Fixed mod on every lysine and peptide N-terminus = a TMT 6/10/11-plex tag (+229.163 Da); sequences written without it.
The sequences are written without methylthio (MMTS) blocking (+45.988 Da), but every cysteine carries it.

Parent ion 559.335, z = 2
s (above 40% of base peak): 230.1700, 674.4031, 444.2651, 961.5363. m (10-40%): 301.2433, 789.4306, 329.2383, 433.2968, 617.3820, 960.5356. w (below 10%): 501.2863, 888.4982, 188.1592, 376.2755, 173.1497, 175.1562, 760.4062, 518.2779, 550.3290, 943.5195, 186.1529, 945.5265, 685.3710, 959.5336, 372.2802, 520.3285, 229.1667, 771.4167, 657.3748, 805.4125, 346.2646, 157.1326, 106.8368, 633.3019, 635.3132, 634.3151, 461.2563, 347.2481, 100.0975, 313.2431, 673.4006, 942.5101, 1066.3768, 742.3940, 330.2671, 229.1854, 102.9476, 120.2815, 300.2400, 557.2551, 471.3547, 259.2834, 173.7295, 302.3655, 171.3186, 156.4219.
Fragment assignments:
| m/z | ion |
|---|---|
| 376.2755 | y1 |
| 433.2968 | y2 |
| 520.3285 | y3 |
| 617.3820 | y4 |
| 674.4031 | y5 |
| 789.4306 | y6 |
| 329.2383 | b1 |
| 444.2651 | b2 |
| 501.2863 | b3 |
| 685.3710 | b5 |
| 742.3940 | b6 |
| 657.3748 | y5-NH3 |
| 771.4167 | y6-H2O |
| 301.2433 | a1 |
| 550.3290 | precursor-H2O^2+ |
| 230.1700 | intact tag |
Leading candidate: VDGPSGK, confident
PTMs: only the fixed ones
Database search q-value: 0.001
Cleavage: one end was not made by the enzyme
Residues whose order the peaks leave open: none

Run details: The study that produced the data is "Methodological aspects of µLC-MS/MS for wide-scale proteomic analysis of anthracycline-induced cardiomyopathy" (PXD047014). Sampled organism(s): Oryctolagus cuniculus. LV myocardium lysed in SDC/urea, TCEP/MMTS, acetone precipitation, Lys-C/trypsin digestion, TMT 10-plex labelling and pooling, high-pH reversed-phase fractionation, microflow (HALO C18, 1 mm) or nanoflow LC on Q Exactive Plus, positive mode MS2. Conditions of this sample: strain: New Zealand White; material: left ventricular myocardium; tmt channels: daunorubicin-treated and saline control, 3 animals each. Digestion was done with trypsin. Acquired with HCD fragmentation.